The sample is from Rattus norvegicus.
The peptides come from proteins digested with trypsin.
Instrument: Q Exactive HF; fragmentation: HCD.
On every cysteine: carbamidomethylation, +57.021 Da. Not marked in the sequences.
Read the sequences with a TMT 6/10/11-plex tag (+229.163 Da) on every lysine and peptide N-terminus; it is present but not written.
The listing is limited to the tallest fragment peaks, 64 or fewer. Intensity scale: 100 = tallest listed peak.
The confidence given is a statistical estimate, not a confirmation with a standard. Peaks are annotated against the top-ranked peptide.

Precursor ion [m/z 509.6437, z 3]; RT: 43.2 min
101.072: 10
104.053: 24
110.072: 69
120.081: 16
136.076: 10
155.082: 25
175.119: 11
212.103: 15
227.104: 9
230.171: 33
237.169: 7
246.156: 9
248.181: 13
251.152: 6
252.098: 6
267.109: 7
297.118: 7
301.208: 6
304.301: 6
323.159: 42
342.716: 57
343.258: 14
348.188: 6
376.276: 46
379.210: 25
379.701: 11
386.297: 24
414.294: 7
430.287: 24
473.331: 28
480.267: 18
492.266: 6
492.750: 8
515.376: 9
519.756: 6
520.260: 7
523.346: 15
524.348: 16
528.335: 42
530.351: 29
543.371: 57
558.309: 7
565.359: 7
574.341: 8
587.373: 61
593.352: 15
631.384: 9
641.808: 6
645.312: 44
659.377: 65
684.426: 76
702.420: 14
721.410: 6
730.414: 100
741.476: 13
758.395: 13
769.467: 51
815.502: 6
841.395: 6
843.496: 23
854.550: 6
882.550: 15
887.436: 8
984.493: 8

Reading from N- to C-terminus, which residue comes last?
K (lysine).

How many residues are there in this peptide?
11 amino acid residues.

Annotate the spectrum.
376.276 is y1 +K; 473.331 is y2 +P; 237.169 is y2++; 530.351 is y3 +G; 587.373 is y4 +G; 684.426 is y5 +P; 342.716 is y5++; 301.208 is b1 +A; 414.294 is b2 +L; 528.335 is b3 +N; 659.377 is b4 +M; 730.414 is b5 +A; 843.496 is b6 +I; 386.297 is a2; 631.384 is a4; 702.420 is a5; 815.502 is a6; 155.082 is internal-PG; 212.103 is internal-PGG; 104.053 is immonium M; 230.171 is intact tag

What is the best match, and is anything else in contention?
1. ALNMAIPGGPK	99%
Likely co-fragmented peptide: LSLPEIHEGFR (3+, m/z 509.62): 175.119 is y1; 379.210 is y3; 430.287 is b2; 543.371 is b3; 645.312 is y5; 758.395 is y6; 769.467 is b5; 882.550 is b6; 887.436 is y7; 984.493 is y8